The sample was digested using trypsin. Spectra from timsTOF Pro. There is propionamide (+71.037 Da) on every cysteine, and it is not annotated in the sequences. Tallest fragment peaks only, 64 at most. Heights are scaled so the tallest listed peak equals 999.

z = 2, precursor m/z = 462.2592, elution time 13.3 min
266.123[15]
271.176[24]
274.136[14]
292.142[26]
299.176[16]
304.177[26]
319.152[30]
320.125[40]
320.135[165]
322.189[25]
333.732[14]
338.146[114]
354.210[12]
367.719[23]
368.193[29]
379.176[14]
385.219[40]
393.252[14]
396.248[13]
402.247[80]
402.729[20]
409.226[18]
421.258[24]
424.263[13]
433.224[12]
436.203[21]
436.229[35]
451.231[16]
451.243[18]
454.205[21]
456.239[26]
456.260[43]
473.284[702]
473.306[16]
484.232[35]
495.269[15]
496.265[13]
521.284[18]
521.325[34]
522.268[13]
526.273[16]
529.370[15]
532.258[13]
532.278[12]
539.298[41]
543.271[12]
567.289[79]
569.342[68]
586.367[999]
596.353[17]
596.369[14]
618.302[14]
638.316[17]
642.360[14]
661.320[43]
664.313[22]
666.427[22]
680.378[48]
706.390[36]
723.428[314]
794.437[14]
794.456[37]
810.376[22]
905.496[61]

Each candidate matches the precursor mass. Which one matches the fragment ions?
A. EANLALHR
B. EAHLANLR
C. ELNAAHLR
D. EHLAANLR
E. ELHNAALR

EAHLANLR, labeled B.

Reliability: 99%
Marked peaks: 402.25 (y3), 473.28 (y4), 586.37 (y5), 723.43 (y6), 338.15 (b3), 451.23 (b4), 522.27 (b5), 271.18 (y2-NH3), 385.22 (y3-NH3), 456.26 (y4-NH3), 569.34 (y5-NH3), 320.14 (b3-H2O), 433.22 (b4-H2O), 618.30 (b6-H2O), 322.19 (AHL internal), 436.23 (HLAN internal)